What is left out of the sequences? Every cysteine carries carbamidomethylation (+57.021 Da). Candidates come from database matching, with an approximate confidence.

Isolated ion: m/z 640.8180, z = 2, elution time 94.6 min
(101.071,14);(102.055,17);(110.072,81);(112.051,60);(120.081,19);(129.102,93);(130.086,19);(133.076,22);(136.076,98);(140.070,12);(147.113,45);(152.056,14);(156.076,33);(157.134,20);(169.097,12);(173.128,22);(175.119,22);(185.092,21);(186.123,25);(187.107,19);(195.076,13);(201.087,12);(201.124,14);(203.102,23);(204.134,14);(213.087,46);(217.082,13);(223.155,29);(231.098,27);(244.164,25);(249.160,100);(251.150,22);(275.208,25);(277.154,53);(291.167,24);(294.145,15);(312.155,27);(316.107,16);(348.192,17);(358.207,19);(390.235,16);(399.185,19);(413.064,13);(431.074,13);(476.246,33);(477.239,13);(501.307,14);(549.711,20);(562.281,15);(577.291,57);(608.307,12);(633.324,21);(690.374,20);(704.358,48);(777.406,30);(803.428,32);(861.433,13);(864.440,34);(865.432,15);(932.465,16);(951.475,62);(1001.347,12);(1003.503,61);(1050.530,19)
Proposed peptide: ETVSSSITGQSGK
Confidence: 0.99
Monoisotopic mass: 1279.6256 Da | Error: -3.2 ppm | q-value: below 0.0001 | Species: Danio rerio | Measured neutral mass: 1279.621 Da | Order not shown by the fragments: E1-T2, G9-Q10
Ion assignments:
  101.071 immonium Q
  102.055 a1
  129.102 y1-H2O
  130.086 y1-NH3
  147.113 y1
  186.123 y2-H2O
  187.107 y2-NH3
  203.102 a2
  204.134 y2
  213.087 b2-H2O
  231.098 b2
  291.167 y3
  312.155 b3-H2O
  399.185 b4-H2O
  476.246 y5
  577.291 y6
  690.374 y7
  704.358 b7
  777.406 y8
  864.440 y9
  951.475 y10
  1050.530 y11

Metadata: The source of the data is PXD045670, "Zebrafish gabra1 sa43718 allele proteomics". The sample was prepared from Danio rerio. The sample: material: whole brain homogenate. Digestion was done with trypsin. Spectra from Q Exactive.